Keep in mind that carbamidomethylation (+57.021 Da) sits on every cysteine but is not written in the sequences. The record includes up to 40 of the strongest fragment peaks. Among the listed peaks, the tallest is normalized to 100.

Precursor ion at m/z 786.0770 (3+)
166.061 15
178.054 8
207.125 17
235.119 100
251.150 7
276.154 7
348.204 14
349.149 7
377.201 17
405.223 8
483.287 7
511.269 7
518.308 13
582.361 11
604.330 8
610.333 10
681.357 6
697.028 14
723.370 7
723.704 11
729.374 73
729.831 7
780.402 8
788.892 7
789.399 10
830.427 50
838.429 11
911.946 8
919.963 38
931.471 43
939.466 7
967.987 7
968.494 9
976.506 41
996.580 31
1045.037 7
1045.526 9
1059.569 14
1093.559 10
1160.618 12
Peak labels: y2 276.154 | y3 377.201 | y5 604.330 | y7 830.427 | y8 931.471 | y9 1059.569 | y10 1160.618 | y12++ 681.357 | y14++ 788.892 | y15++ 838.429 | y16++ 919.963 | y17++ 976.506 | y18++ 1045.037 | y18+++ 697.028 | y19++ 1093.559 | b4 405.223 | b5 518.308 | y13-H2O++ 729.374 | y17-NH3++ 967.987 | p-NH3+++ 780.402 | PH-CO internal 207.125 | PH internal 235.119 | HL internal 251.150 | IPH internal 348.204 | PHLY internal 511.269 | PHLYV internal 610.333 | y14++ M+1 789.399 | y17-NH3++ M+1 968.494
Top hit: GIPHLYVTNNSTKTPEQVTEK
Conf.: very strong, 99%
Other candidates: none in contention
Modified residues: none | Formula: C103H166N28O35 | Monoisotopic mass: 2355.2070 Da | Precursor mass error: +0.9 ppm | Bond coverage: 14 of 20 | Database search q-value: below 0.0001 | Protein match: Acid sugar phosphatase (nagD, Q99VE8) | Protein positions: 36-56 | Species: Staphylococcus aureus | Residues whose order the peaks leave open: G1-I2, T8-N9, N10-S11, P15-E16, Q17-V18, E20-K21

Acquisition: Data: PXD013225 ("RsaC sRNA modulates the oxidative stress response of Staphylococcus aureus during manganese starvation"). Species: Staphylococcus aureus. Sample conditions: material: cytoplasmic proteins; method: label-free nanoLC-MS/MS. The enzyme used for digestion was trypsin.